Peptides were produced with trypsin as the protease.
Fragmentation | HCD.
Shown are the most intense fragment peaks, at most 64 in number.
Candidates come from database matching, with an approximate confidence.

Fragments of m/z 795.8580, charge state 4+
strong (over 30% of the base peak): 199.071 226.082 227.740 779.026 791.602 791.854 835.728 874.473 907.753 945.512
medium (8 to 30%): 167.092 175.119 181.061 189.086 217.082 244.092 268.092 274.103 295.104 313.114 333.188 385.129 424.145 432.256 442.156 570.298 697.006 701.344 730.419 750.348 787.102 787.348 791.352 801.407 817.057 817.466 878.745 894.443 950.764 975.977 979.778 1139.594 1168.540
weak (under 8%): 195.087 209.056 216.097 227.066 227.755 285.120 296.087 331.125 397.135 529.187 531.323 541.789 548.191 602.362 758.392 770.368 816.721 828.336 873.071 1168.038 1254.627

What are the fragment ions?
175.119 y1 +R | 333.188 y3 +AS | 432.256 y4 +V | 531.323 y5 +V | 602.362 y6 +A | 730.419 y8 +GA | 874.473 y10 +GS | 945.512 y11 +A | 541.789 y12^2 +H | 1139.594 y13 +G | 570.298 y13^2 | 1254.627 y14 +D | 701.344 y15^2 +F | 801.407 y17^2 +SL | 894.443 y18^2 +W | 975.977 y19^2 +Y | 1168.038 y22^2 +SC(cam)H | 779.026 y22^3 | 816.721 y23^3 +I | 835.728 y24^3 +G | 878.745 y25^3 +E | 907.753 y26^3 +S | 950.764 y27^3 +E | 979.778 y28^3 +S | 244.092 b2 +EN | 331.125 b3 +S | 226.082 b2-H2O | 227.066 b2-NH3 | 313.114 b3-H2O | 442.156 b4-H2O | 529.187 b5-H2O | 828.336 b8-H2O | 216.097 a2 | 791.352 p-H2O^4 | 791.602 p-NH3^4 | 167.092 internal GH-CO | 189.086 internal SE-CO | 195.087 internal GH | 199.071 internal SE-H2O | 217.082 internal SE | 274.103 internal SEG | 385.129 internal SC(cam)H | 548.191 internal SC(cam)HY | 791.854 p-NH3^4 isotope | 817.057 y23^3 isotope | 1168.540 y22^2 isotope

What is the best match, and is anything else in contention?
1. ENSESEGISC(cam)HYWSLFDGHAGSGAAVVASR [firm, 99%]

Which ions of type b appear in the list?
b2 and b3.

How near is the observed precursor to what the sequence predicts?
theoretical_mz=795.8573; error=+0.8 ppm.

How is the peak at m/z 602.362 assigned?
The ion y6 accounts for m/z 602.362: the last 6 residues (AVVASR), charge 1+.